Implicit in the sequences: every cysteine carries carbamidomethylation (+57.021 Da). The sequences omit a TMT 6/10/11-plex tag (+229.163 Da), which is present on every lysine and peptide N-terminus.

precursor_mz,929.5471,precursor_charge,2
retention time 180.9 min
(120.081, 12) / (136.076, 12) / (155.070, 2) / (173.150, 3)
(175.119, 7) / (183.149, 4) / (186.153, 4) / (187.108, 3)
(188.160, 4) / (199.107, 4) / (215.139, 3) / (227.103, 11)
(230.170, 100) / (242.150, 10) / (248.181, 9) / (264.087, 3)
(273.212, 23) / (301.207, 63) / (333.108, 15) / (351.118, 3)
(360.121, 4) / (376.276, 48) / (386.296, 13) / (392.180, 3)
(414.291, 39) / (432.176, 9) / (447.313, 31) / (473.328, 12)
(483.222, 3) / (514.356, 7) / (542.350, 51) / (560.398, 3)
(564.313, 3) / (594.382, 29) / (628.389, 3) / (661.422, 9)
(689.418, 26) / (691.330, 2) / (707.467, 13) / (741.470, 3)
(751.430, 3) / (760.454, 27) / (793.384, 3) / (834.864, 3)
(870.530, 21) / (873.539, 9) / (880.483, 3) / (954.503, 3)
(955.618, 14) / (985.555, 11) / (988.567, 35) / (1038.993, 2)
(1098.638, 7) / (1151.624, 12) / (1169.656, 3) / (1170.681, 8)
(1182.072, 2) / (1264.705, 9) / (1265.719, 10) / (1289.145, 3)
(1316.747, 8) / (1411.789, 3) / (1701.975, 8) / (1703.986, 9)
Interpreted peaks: 120.081 (F immonium); 136.076 (Y immonium); 230.170 (cleaved tag); 242.150 (internal IQ); 273.212 (a1); 301.207 (b1); 376.276 (y1); 386.296 (a2); 392.180 (internal LDY); 414.291 (b2); 447.313 (y2); 514.356 (a3); 542.350 (b3); 594.382 (y3); 661.422 (a4); 689.418 (b4); 707.467 (y4); 760.454 (b5); 870.530 (y5); 873.539 (b6); 985.555 (y6); 988.567 (b7); 1098.638 (y7); 1151.624 (b8); 1264.705 (b9); 1265.719 (b9 13C); 1316.747 (y9); 1411.789 (b10)
Rank 1: AIQFALDYLFAK [firm]
Molecular formula: C85[13C]8H142N16[15N]2O21
Monoisotopic mass: 1857.0806 Da
Cleavages seen: 11 of 11
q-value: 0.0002
Source protein: Collagen alpha-1(XXI) chain (COL21A1, Q96P44)
Location: 119-130
Organism: Homo sapiens
Neutral mass: 1857.080 Da

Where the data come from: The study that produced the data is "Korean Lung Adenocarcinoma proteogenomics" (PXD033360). The sample was taken from Homo sapiens. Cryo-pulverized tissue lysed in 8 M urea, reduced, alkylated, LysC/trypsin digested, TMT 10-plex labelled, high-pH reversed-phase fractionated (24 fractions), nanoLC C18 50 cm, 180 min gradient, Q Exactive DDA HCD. Sample conditions: material: lung tissue; clinical group: never-smoker lung adenocarcinoma without EGFR or ALK alteration; extract: tryptic peptides, high-pH reversed-phase fraction, global proteome; fraction: 10. The digest was prepared with trypsin. Fragmentation: HCD; instrument: Q Exactive.